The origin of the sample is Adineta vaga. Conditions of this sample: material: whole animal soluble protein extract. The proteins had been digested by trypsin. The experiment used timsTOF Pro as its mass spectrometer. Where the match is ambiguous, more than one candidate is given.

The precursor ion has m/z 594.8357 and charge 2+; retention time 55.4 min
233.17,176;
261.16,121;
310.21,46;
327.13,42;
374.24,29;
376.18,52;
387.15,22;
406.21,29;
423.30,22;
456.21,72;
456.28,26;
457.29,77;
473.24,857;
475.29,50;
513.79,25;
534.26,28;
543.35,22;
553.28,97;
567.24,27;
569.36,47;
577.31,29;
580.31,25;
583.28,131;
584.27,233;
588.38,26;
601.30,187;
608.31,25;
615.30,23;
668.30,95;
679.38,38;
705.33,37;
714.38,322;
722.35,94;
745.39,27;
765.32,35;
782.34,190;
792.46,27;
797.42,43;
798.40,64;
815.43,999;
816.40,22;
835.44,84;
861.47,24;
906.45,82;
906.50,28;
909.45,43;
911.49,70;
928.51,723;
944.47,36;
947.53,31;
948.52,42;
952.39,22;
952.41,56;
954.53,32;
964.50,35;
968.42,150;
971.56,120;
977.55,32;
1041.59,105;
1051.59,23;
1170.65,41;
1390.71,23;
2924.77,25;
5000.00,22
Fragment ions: 233.17 [a2], 261.16 [b2], 327.13 [int(PND)], 374.24 [b3], 376.18 [y3], 456.21 [y4-NH3], 456.28 [int(ITLQ)], 457.29 [b4-H2O], 473.24 [y4], 475.29 [b4], 583.28 [y5-H2O], 584.27 [y5-NH3], 588.38 [b5], 601.30 [y5], 714.38 [y6], 797.42 [y7-H2O], 798.40 [y7-NH3], 815.43 [y7], 911.49 [y8-NH3], 928.51 [y8], 1041.59 [y9]
Possible sequences: {"FLITLQPNDK": 0.50, "FLLTLQPNDK": 0.50}
These differ only by I and L, which have the same mass.